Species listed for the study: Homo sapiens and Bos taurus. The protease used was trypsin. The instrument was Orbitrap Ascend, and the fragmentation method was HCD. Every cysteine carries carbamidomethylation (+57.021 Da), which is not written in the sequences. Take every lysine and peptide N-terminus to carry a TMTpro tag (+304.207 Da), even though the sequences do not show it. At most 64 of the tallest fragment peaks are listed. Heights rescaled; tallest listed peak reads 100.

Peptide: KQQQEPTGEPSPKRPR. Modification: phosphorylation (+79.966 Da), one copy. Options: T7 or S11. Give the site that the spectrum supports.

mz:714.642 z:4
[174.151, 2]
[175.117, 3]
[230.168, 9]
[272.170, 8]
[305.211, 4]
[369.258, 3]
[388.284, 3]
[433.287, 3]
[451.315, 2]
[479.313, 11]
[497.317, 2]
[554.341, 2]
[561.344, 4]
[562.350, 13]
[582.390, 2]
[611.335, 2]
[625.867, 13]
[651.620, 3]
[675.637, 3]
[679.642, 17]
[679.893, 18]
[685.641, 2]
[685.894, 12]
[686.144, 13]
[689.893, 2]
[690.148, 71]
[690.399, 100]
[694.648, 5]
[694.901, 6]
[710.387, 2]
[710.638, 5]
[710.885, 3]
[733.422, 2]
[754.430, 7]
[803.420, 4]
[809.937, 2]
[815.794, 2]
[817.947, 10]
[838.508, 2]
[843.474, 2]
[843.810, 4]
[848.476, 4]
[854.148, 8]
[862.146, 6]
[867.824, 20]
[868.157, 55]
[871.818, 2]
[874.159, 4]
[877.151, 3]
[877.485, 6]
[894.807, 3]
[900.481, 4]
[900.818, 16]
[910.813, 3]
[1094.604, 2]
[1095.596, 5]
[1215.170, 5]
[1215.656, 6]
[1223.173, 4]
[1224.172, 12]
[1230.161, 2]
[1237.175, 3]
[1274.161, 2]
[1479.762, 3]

Site = S11; peptide = KQQQEPTGEPS[Phospho]PKRPR. Modification at S11 explains y7++ at 611.335 and b9++ at 817.947; modification at T7 does not.

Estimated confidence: 99%
Peak assignments: [(175.12, "y1"), (272.17, "y2"), (305.21, "cleaved tag"), (369.26, "b1++"), (433.29, "b2++"), (479.31, "y5++"), (497.32, "b3++"), (561.34, "b4++"), (562.35, "y7-H3PO4++"), (611.34, "y7++"), (625.87, "b5++"), (690.15, "parent-H3PO4++++"), (690.40, "parent-H3PO4++++ 13C"), (710.39, "parent-NH3++++"), (710.64, "parent-NH3++++ 13C"), (710.89, "parent-NH3++++ 13C2"), (754.43, "y11-H3PO4++"), (803.42, "y11++"), (817.95, "b9++")]